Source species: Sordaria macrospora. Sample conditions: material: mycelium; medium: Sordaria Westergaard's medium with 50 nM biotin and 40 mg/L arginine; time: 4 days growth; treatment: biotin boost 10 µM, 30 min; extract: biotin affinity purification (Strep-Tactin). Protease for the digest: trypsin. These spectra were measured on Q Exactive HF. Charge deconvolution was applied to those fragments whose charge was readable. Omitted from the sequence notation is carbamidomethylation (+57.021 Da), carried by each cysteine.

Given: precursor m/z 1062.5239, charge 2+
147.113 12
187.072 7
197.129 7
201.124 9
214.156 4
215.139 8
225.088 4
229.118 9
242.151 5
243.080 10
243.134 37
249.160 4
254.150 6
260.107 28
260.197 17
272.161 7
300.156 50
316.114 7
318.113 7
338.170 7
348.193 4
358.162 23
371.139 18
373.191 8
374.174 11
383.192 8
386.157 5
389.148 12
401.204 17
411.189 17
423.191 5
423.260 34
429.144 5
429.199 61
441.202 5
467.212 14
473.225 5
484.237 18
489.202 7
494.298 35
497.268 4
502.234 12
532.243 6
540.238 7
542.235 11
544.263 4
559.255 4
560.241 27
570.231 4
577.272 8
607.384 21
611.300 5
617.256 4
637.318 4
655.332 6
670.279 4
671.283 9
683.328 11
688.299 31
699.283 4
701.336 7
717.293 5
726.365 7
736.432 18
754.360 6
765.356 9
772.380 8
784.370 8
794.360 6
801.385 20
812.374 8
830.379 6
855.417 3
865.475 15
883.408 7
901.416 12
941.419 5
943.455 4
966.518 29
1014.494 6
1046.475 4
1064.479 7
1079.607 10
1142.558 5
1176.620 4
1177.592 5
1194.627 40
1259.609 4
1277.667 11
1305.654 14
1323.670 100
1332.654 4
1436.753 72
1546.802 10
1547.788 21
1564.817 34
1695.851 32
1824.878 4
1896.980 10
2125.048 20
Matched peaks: {"y1": 147.113, "b2": 187.072, "int(LT-H2O)": 197.129, "int(DL-CO)": 201.124, "int(QI-CO)": 214.156, "int(LT)": 215.139, "int(DL)": 229.118, "int(QI)": 242.151, "int(LE)": 243.134, "int(MQ)": 260.107, "y2": 260.197, "a3": 272.161, "b3": 300.156, "int(LAY)": 348.193, "int(DLE)": 358.162, "int(EMQ-H2O)": 371.139, "int(MQI)": 373.191, "int(LEM)": 374.174, "int(EMQ)": 389.148, "a4": 401.204, "b4-H2O": 411.189, "y3": 423.260, "b4": 429.199, "int(LTEE)": 473.225, "int(DLEM)": 489.202, "y4": 494.298, "int(LEMQ)": 502.234, "a5": 532.243, "b5-H2O": 542.235, "b5": 560.241, "y5": 607.384, "b6": 688.299, "y6": 736.432, "b7": 801.385, "y7": 865.475, "y8": 966.518, "y9": 1079.607, "y10-H2O": 1176.620, "y10-NH3": 1177.592, "y10": 1194.627, "y11-H2O": 1305.654, "y11": 1323.670, "y12": 1436.753, "y13-H2O": 1546.802, "y13-NH3": 1547.788, "y13": 1564.817, "y14": 1695.851}
Proposed sequence: ADLEMQIES[Formyl]LTEELAYLK
Probability: 0.90
Not ruled out: none
PTMs: formylation on S9
Molecular formula: C93H150N20O34S
Calculated monoisotopic mass: 2123.0344 Da
Precursor mass error: -0.5 ppm
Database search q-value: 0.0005
Organism: Homo sapiens
Measured neutral mass: 2123.033 Da